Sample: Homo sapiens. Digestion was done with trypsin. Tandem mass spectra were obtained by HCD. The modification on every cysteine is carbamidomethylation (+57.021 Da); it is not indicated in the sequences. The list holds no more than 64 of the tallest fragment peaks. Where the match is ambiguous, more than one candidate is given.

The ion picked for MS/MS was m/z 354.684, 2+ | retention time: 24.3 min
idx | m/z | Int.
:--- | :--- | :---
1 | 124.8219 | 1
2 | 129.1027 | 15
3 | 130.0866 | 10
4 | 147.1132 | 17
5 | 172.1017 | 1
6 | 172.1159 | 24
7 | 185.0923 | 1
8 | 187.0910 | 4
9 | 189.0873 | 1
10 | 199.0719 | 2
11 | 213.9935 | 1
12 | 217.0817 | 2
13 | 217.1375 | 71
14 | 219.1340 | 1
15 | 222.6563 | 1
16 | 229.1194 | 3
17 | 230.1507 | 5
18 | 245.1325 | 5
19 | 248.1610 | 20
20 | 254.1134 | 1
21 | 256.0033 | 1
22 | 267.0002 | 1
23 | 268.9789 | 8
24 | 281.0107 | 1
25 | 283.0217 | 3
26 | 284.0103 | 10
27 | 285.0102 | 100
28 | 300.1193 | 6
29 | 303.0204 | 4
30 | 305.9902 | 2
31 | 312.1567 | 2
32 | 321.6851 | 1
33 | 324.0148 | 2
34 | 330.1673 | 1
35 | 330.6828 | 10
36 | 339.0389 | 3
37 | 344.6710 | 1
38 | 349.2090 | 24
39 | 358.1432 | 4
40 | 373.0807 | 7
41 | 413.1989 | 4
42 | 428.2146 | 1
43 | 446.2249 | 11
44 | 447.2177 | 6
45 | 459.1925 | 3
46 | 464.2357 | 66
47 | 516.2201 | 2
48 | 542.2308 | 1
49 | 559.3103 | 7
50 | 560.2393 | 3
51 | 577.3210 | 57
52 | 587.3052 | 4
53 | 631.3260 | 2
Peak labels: 129.1027 is y1-H2O, 130.0866 is y1-NH3, 147.1132 is y1, 189.0873 is internal DT-CO, 199.0719 is internal DT-H2O, 217.0817 is internal DT, 217.1375 is a2, 229.1194 is internal ID, 230.1507 is y2-H2O, 245.1325 is b2, 248.1610 is y2, 312.1567 is internal IDT-H2O, 330.1673 is internal IDT, 349.2090 is y3, 446.2249 is y4-H2O, 464.2357 is y4, 559.3103 is y5-H2O, 577.3210 is y5
Assignment: MIDTTK
How sure: almost certain, 99%
Modifications: none; Elemental formula: C29H53N7O11S; Calculated monoisotopic mass: 707.3524 Da; Share of listed intensity explained: 59%; Protein match: Guanylate-binding protein 6 (GBP6, Q6ZN66); Location: 581-586; Organism: Homo sapiens; Residues whose order the peaks leave open: none